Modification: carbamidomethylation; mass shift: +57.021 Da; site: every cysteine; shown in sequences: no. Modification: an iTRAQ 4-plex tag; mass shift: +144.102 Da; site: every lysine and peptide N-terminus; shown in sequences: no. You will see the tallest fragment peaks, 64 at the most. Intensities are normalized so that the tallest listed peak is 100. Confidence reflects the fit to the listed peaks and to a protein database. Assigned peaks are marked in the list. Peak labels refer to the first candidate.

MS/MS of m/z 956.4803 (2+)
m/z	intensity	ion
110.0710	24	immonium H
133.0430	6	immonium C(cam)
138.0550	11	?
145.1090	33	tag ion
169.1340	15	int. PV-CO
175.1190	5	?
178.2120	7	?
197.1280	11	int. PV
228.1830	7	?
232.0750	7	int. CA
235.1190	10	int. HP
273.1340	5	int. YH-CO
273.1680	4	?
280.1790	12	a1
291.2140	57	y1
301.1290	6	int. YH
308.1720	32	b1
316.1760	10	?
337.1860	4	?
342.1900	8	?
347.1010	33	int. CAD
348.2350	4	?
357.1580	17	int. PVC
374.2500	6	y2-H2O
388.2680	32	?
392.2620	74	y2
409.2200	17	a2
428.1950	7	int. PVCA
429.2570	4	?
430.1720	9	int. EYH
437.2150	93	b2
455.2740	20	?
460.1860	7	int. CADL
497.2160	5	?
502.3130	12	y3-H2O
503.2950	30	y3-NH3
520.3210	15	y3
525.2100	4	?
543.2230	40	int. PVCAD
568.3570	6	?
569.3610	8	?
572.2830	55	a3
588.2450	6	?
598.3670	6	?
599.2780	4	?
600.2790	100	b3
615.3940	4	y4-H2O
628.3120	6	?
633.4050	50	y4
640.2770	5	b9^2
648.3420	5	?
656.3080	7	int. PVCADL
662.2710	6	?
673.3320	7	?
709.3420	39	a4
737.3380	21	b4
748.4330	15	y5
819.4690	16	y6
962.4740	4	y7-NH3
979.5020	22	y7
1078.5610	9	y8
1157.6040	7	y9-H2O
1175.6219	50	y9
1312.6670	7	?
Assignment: YEYHPVCADLQTK [99%]
Mods: only the fixed ones
Error: +1.1 ppm
Share of listed intensity explained: 84%
Protein match: MICOS complex subunit Mic19 (Chchd3, Q9CRB9)
Organism: Mus musculus
Precursor neutral mass: 1910.946 Da
Order not fixed by the main ion series: none

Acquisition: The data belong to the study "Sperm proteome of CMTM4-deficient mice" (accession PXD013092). Derived from Mus musculus. Recorded for this sample: material: sperm; itraq mix: Cmtm4 knockout and wild type. Proteolysis was carried out with trypsin. Mass spectrometer: Q Exactive.